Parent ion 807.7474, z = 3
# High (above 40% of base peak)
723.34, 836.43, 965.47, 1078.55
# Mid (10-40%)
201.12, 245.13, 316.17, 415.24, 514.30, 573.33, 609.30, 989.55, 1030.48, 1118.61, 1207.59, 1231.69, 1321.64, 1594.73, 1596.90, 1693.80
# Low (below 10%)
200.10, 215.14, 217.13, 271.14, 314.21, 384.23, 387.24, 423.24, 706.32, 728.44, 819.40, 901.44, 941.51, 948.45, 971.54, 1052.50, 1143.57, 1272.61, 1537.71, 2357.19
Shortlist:
* SIIPFAVVGSENEIEINGETFR [confident]
Formula: C108H169N27O36
Monoisotopic mass: 2420.2224 Da
Cleavages seen: 13 of 21
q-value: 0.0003
Precursor neutral mass: 2420.220 Da
Residues whose order the peaks leave open: S1-I2, P4-V7, S10-E11, G18-E19, T20-R22
Peak assignments:
201.12,b2
217.13,int. PF-CO
245.13,int. PF
314.21,b3
316.17,int. PFA
415.24,int. PFAV
423.24,y3
514.30,int. PFAVV
609.30,y5
706.32,y6-NH3
723.34,y6
728.44,b7
819.40,y7-NH3
836.43,y7
948.45,y8-NH3
965.47,y8
1078.55,y9
1207.59,y10
1321.64,y11
1537.71,y13
1594.73,y14
1693.80,y15

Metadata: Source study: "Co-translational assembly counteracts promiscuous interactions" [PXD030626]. Sample species: Saccharomyces cerevisiae. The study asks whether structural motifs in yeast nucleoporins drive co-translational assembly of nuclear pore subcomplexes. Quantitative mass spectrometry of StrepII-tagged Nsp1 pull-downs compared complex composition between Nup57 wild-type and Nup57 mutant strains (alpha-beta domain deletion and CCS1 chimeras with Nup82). Experimental condition: material: affinity pull-down eluate. Digestion was done with trypsin. Tandem mass spectra were obtained on Orbitrap Fusion Lumos. The software merged each recognised isotope cluster into one peak at charge 1.